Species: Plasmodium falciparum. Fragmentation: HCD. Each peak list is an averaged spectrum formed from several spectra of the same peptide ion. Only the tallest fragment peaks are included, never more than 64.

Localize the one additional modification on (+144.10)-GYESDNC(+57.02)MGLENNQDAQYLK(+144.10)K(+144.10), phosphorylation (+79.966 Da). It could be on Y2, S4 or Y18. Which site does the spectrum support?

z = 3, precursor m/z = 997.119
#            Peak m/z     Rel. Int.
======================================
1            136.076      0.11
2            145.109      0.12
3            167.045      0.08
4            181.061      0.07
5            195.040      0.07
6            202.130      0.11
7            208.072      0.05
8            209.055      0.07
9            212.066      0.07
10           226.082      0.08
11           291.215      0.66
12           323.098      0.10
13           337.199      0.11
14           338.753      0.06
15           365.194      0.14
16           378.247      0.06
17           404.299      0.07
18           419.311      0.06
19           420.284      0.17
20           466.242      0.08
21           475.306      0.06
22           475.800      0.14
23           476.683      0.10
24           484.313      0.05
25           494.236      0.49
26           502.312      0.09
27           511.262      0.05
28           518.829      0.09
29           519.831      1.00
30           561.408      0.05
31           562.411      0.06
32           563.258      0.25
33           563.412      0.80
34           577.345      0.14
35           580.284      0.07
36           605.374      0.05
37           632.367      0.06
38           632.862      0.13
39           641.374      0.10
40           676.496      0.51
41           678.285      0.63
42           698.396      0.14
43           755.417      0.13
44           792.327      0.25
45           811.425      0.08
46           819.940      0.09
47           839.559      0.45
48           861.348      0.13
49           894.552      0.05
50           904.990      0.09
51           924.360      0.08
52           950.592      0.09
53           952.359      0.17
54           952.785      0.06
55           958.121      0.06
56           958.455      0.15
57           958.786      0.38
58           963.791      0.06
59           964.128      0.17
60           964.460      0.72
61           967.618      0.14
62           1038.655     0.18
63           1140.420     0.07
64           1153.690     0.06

The site is S4, and the peptide is written (+144.10)-GYES(+79.97)DNC(+57.02)MGLENNQDAQYLK(+144.10)K(+144.10). With the modification on S4 there is a fit to b2 at 365.194 and b3 at 494.236; with it on Y2 there is not. The assignment to S4 agrees with y6 2+ at 519.831, y4 at 839.559 and y6 at 1038.655, while the assignment to Y18 does not.

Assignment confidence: very high, 99%
Interpreted peaks: y1 291.215, y2 563.412, y3 676.496, y3 2+ 338.753, y4 839.559, y4 2+ 420.284, y5 967.618, y5 2+ 484.313, y6 1038.655, y6 2+ 519.831, y7 1153.690, y7 2+ 577.345, y8 2+ 641.374, y9 2+ 698.396, y10 2+ 755.417, y11 2+ 819.940, y13 2+ 904.990, b1 202.130, b2 365.194, b3 494.236, y5-NH3 950.592, y5-NH3 2+ 475.800, y8-H2O 2+ 632.367, y8-NH3 2+ 632.862, y11-NH3 2+ 811.425, b4-H3PO4 563.258, b5-H3PO4 678.285, b6-H3PO4 792.327, b7-H3PO4 952.359, b9-H3PO4 1140.420, a2 337.199, a3 466.242, p-H3PO4 3+ 964.460, imm Y 136.076, intact tag 145.109